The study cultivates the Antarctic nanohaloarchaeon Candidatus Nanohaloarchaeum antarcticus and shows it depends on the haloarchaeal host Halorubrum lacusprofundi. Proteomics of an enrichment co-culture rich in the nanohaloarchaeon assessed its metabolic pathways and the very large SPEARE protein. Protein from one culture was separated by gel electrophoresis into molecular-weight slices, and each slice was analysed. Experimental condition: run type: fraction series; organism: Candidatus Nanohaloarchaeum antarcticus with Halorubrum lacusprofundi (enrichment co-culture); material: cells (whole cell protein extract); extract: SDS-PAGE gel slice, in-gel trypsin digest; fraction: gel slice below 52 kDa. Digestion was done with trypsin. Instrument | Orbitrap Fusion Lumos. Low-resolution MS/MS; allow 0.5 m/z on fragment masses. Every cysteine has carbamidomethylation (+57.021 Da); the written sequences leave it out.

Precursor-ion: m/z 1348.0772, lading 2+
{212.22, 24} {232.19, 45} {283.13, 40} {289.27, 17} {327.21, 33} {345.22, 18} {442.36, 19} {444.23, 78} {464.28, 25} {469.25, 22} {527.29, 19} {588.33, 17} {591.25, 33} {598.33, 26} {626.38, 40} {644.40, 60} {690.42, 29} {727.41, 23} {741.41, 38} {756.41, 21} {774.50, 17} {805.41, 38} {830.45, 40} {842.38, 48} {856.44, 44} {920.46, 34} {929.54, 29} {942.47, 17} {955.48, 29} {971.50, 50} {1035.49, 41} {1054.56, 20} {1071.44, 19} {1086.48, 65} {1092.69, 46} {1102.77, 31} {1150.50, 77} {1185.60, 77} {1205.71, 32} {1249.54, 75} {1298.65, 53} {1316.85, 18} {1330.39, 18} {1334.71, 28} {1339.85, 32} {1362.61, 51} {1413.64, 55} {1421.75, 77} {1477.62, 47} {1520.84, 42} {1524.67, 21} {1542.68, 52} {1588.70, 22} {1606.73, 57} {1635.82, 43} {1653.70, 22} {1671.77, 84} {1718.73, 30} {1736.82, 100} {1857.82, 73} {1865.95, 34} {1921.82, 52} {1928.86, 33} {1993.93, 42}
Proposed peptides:
* SVTGFPNAWEEDIVDDDDVM(+15.99)PDGR: 99%
Theoretical neutral mass: 2694.1392 Da
Precursor error: +0.3 ppm
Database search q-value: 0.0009
Assigned peaks: 232.19 (y2+), 327.21 (b4-H2O+), 345.22 (b4+), 444.23 (y4+), 464.28 (a5+), 591.25 (y5+), 690.42 (y6+), 756.41 (b8-H2O+), 774.50 (b8+), 805.41 (y7+), 920.46 (y8+), 942.47 (b9-H2O+), 1035.49 (y9+), 1071.44 (b10-H2O+), 1102.77 (y19++), 1150.50 (y10+), 1249.54 (y11+), 1362.61 (y12+), 1477.62 (y13+), 1588.70 (y14-H2O+), 1606.73 (y14+), 1718.73 (y15-NH3+), 1921.82 (y16+)